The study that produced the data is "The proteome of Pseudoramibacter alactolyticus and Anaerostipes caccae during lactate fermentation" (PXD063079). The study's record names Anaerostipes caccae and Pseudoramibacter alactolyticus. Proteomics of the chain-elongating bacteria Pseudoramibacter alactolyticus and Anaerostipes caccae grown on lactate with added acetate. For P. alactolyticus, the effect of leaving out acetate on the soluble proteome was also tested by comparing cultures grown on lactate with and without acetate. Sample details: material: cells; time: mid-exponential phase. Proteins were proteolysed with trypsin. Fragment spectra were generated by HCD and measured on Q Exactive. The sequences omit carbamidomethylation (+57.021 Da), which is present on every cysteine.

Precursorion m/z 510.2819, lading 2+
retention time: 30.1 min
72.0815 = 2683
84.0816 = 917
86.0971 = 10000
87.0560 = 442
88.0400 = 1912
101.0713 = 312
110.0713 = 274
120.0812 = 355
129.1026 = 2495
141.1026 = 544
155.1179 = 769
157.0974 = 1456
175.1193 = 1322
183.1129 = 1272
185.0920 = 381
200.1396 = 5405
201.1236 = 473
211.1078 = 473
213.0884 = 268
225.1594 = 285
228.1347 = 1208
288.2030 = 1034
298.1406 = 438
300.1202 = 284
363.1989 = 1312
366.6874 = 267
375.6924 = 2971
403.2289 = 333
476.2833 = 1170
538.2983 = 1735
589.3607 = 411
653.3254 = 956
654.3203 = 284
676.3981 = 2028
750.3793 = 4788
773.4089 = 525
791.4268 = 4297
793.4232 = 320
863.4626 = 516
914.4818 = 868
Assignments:
m/z 175.12: y1
m/z 538.30: y4
m/z 653.33: y5
m/z 750.38: y6
m/z 375.69: y6++
m/z 863.46: y7
m/z 157.10: b2
m/z 366.69: y6-H2O++
m/z 129.10: a2
m/z 183.11: int. SI-H2O
m/z 185.09: int. PD-CO
m/z 201.12: int. SI
m/z 213.09: int. PD
m/z 300.12: int. PDS
m/z 72.08: Imm-V
m/z 86.10: Imm-L/I
m/z 88.04: Imm-D
Candidate peptides:
#1 GVLPDSIYR (0.98)
Modified residues: none
Calculated mass: 1018.5447 Da
Matched intensity: 58%
Bond coverage: 5 of 8
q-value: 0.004
Source protein: Mannitol dehydrogenase domain protein (ANACAC_00940, B0MBZ7)
Organism: Anaerostipes caccae
Neutral mass: 1018.549 Da